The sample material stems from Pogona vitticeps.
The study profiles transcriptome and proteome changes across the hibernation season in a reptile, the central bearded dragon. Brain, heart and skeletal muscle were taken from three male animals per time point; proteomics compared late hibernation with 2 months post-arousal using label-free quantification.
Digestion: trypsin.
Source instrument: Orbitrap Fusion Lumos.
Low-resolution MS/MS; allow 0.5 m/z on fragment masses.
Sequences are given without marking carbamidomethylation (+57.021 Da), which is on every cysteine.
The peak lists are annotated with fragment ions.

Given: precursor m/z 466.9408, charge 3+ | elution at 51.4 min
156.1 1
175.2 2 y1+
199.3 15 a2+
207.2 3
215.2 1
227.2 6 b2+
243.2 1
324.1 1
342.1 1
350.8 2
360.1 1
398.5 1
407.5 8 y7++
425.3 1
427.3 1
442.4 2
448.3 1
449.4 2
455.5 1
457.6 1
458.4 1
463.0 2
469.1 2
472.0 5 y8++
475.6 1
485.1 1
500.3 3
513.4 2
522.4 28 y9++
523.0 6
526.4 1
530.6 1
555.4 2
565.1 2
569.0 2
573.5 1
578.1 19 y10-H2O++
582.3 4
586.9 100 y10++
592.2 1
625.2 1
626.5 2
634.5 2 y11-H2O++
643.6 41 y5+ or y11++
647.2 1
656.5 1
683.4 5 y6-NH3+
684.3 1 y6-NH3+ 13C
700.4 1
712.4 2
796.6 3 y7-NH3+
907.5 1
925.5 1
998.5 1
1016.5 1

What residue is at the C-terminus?
Arginine (R)

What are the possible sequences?
LLETELGALRQR
P(correct): 0.99

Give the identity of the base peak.
Ion: y10++. m/z: 586.9. Corresponds to the last 10 residues (ETELGALRQR), charge 2+.

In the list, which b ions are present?
b2.